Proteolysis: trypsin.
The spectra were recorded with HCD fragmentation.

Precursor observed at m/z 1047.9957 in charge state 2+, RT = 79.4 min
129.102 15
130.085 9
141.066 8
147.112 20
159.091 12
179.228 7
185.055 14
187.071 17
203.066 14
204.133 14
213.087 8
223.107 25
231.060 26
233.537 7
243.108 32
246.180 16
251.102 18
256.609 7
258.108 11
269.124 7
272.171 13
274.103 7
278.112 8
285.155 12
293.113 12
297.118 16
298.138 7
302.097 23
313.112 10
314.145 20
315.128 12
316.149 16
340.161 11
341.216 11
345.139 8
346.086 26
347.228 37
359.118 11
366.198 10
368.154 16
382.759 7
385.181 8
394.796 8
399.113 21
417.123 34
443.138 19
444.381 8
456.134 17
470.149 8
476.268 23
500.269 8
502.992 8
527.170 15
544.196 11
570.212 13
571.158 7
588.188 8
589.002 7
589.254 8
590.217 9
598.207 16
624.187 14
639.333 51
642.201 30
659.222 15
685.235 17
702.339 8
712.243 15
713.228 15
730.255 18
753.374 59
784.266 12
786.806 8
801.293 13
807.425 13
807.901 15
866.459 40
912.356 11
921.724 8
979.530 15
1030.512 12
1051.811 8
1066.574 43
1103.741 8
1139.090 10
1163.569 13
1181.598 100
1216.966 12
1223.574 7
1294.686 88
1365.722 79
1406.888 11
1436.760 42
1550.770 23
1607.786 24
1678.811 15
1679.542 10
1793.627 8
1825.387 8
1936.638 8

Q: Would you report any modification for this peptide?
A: Yes, it is modified: deamidation on N3.

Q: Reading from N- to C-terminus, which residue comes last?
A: It is lysine (K).

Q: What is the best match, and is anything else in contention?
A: ADN[+0.9840]DAGNAAIDSLLNYETVK, 99%

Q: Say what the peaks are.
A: 129.102 -> y1-H2O | 130.085 -> y1-NH3 | 147.112 -> y1 | 185.055 -> DS-H2O internal | 187.071 -> b2 | 203.066 -> DS internal | 231.060 -> DN[+0.9840] internal | 243.108 -> AGN internal | 246.180 -> y2 | 274.103 -> a3 | 278.112 -> NY internal | 293.113 -> YE internal | 298.138 -> IDS-H2O internal | 302.097 -> b3 | 314.145 -> AGNA internal | 316.149 -> IDS internal | 341.216 -> LLN internal | 346.086 -> DN[+0.9840]D internal | 347.228 -> y3 | 359.118 -> N[+0.9840]DAG internal | 399.113 -> b4-H2O | 417.123 -> b4 | 470.149 -> b5-H2O | 476.268 -> y4 | 527.170 -> b6-H2O | 639.333 -> y5 | 642.201 -> b7-NH3 | 659.222 -> b7 | 713.228 -> b8-NH3 | 730.255 -> b8 | 753.374 -> y6 | 784.266 -> b9-NH3 | 801.293 -> b9 | 866.459 -> y7 | 1066.574 -> y9 | 1181.598 -> y10 | 1294.686 -> y11 | 1365.722 -> y12 | 1436.760 -> y13

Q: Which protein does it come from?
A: Iron-sulfur clusters transporter ABCB7, mitochondrial (ABCB7, O75027), residues 325 to 344.

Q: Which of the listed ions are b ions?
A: b2, b3, b4, b7, b8 and b9.

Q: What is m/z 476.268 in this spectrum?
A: What appears at m/z 476.268 is y4, namely the last 4 residues (ETVK), charge 1+.

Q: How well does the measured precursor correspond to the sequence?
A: From the calculated m/z, 1047.9949, an error of +0.7 ppm follows.